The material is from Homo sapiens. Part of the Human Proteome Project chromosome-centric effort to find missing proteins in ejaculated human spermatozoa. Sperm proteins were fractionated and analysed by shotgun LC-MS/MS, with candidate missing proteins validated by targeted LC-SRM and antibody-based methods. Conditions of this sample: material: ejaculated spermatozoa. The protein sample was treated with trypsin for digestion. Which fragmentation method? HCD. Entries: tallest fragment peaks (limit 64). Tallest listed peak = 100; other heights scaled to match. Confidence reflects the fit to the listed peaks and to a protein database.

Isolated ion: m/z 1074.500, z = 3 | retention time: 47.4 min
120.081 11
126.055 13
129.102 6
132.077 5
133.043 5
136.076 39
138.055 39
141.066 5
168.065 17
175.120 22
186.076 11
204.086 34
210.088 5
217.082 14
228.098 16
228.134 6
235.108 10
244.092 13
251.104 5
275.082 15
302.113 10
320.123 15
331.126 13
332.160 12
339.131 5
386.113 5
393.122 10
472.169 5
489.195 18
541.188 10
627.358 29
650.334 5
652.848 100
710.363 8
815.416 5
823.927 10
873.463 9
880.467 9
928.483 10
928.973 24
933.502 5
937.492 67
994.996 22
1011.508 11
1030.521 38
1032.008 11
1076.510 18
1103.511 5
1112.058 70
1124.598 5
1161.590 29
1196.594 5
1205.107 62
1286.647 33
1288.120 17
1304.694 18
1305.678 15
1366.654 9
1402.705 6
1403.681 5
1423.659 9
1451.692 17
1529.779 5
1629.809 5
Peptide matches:
1. ASSENC[Carbamidomethyl]YSVYADQVNIDYLMNRPQNLR picked at isotope +1 (prob. 90%)
PTMs: carbamidomethylation on C6; Molecular formula: C136H210N40O47S2; Calculated mass: 3219.4713 Da; Intensity explained: 69%; Bond coverage: 14 of 26; Taxon: Homo sapiens
Annotation:
652.85,y10++
1112.06,y18++
937.49,y15++
1205.11,y20++
136.08,imm Y
1030.52,y17++
1286.65,y21++
627.36,y5
1161.59,y19++
928.97,y15-NH3++
995.00,y16++
175.12,y1
1304.69,y10
489.20,b5
228.10,b3-H2O
275.08,int. NC[Carbamidomethyl]
217.08,int. SE
244.09,int. EN
331.13,int. SEN
823.93,y13++
928.48,y15-H2O++
235.11,int. YA
1366.65,y22++
873.46,y14++
710.36,y11++
1402.71,y11-NH3
228.13,int. QV
1124.60,y9-NH3
1629.81,y13-NH3
133.04,imm C(cam)
815.42,y13-NH3++
472.17,b5-NH3
141.07,b2-H2O
1196.59,y20-NH3++
251.10,int. YS